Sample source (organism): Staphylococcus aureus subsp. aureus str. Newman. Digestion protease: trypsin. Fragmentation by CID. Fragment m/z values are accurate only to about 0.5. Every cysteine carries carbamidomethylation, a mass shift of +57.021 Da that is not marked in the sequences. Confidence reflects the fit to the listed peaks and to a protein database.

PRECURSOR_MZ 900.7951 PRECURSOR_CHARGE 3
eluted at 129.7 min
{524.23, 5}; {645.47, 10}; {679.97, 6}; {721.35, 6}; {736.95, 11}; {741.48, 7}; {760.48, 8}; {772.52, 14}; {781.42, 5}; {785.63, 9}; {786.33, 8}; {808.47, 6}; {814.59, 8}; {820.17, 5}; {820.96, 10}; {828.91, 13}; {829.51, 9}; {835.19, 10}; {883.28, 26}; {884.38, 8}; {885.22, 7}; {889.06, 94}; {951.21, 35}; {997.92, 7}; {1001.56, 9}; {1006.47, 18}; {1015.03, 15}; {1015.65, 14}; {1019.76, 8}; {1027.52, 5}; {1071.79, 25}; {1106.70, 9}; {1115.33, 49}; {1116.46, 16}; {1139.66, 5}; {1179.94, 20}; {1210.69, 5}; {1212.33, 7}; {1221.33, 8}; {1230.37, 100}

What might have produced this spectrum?
QLTESLQDELANNKDLQDALNSIK
Confidence: 99%
Runners-up: nothing close

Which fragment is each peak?
645.47 -> y6 | 760.48 -> y7 | 1001.56 -> y9 | 679.97 -> y12(2+) | 736.95 -> y13(2+) | 828.91 -> y15(2+) | 951.21 -> y17(2+) | 1015.03 -> y18(2+) | 1071.79 -> y19(2+) | 1115.33 -> y20(2+) | 1179.94 -> y21(2+) | 1230.37 -> y22(2+) | 820.17 -> y15-H2O(2+) | 1027.52 -> b9-NH3 | 1139.66 -> b10-H2O | 1210.69 -> b11-H2O | 1019.76 -> b18-H2O(2+) | 1212.33 -> b22-H2O(2+) | 772.52 -> y14(2+) or a7